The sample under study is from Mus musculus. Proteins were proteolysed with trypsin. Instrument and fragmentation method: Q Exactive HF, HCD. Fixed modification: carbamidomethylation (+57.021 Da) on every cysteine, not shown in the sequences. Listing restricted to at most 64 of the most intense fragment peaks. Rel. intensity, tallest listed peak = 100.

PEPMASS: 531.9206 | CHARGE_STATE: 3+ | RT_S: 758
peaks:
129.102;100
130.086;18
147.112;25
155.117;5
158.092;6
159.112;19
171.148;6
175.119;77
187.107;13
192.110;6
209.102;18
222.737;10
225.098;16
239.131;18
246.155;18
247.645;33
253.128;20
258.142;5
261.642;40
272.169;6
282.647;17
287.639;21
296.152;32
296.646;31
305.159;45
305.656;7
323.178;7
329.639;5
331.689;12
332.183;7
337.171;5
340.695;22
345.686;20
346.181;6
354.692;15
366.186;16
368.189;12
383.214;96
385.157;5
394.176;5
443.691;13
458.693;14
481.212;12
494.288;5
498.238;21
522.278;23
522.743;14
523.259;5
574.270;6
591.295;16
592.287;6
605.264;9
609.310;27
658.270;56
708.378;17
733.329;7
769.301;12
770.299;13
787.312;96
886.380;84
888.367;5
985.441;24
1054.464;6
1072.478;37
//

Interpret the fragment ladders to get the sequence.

Precursor m/z = 531.9206, charge = 3+, neutral mass = 1592.740 Da.

y ladder (C-terminus first), start = water + proton (19.018):
y1 175.119: +156.101 = R
y2 246.155: +71.036 = A
y3 383.214: +137.059 = H
y4 498.238: +115.024 = D
y5 658.270: +160.032 = C(+57.02)
y6 787.312: +129.042 = E
y7 886.380: +99.068 = V
y8 985.441: +99.061 = V
y9 1072.478: +87.037 = S
Remaining mass between the last y ion and MH+: 521.27 = an unresolved gap

b series, read from the N-terminus, beginning at a proton (1.007):
b? 522.278: +521.271 = an unresolved gap
b? 609.310: +87.032 = S
b? 708.378: +99.068 = V

Partial sequence: [521.271]SVVECDHAR.

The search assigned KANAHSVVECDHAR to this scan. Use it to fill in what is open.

- KANAH: calculated 521.271, observed 521.271
Whole peptide: calculated 1592.748 Da, measured 1592.740.

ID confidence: 0.99
Interpreted peaks:
383.214,y(3)
787.312,y(6)
886.380,y(7)
175.119,y(1)
658.270,y(5)
305.159,b(6)++
261.642,b(5)++
1072.478,y(9)
296.152,b(6)-H2O++
296.646,b(6)-NH3++
609.310,b(6)
985.441,y(8)
522.278,b(5)
498.238,y(4)
253.128,b(5)-NH3++
345.686,b(7)-H2O++
159.112,int. SV-CO
209.102,int. AH
246.155,y(2)
708.378,b(7)
366.186,y(3)-NH3
225.098,int. HS
591.295,b(6)-H2O
354.692,b(7)++
187.107,int. SV
443.691,y(7)++
481.212,y(4)-NH3
769.301,y(6)-H2O
368.189,b(4)-NH3
733.329,y(13)++
1054.464,y(9)-H2O
346.181,b(7)-NH3++
158.092,y(1)-NH3
192.110,y(3)++
592.287,b(6)-NH3
385.157,y(6)-H2O++
329.639,y(5)++